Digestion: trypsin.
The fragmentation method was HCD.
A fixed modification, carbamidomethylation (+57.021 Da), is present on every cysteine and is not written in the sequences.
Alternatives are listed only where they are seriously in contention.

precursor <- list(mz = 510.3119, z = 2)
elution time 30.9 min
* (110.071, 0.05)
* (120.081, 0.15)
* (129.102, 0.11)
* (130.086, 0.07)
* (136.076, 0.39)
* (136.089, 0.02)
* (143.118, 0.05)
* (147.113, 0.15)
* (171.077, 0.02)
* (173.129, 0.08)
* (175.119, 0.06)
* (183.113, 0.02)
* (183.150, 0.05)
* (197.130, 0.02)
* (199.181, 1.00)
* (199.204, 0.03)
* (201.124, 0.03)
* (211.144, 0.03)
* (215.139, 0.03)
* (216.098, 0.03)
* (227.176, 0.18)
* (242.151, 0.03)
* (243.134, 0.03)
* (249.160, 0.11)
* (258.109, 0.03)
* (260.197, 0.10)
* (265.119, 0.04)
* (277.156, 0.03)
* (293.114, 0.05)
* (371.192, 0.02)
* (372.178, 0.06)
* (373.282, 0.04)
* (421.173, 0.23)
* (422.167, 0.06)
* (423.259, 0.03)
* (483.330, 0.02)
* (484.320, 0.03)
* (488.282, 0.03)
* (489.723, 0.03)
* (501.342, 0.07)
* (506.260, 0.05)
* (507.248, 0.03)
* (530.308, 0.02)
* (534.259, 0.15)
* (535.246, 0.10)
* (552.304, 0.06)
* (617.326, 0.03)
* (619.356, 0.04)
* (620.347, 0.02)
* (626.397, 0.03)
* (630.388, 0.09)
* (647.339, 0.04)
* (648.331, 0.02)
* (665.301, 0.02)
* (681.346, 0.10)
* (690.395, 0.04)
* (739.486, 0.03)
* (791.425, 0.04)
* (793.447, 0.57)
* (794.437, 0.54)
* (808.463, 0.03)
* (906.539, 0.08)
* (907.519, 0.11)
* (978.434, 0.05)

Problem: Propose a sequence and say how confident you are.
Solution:
- LIYEQLIK | 99%

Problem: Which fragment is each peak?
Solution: 147.11 -> y1, 260.20 -> y2, 373.28 -> y3, 501.34 -> y4, 630.39 -> y5, 793.45 -> y6, 906.54 -> y7, 227.18 -> b2, 647.34 -> b5, 129.10 -> y1-18, 130.09 -> y1-17, 483.33 -> y4-18, 199.18 -> a2, 242.15 -> int QL, 249.16 -> int IY-28, 258.11 -> int EQ, 265.12 -> int YE-28, 277.16 -> int IY, 293.11 -> int YE, 371.19 -> int EQL, 421.17 -> int YEQ, 534.26 -> int IYEQ, 136.08 -> Imm-Y

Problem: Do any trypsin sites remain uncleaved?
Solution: No missed sites.

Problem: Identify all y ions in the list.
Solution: y1, y2, y3, y4, y5, y6 and y7.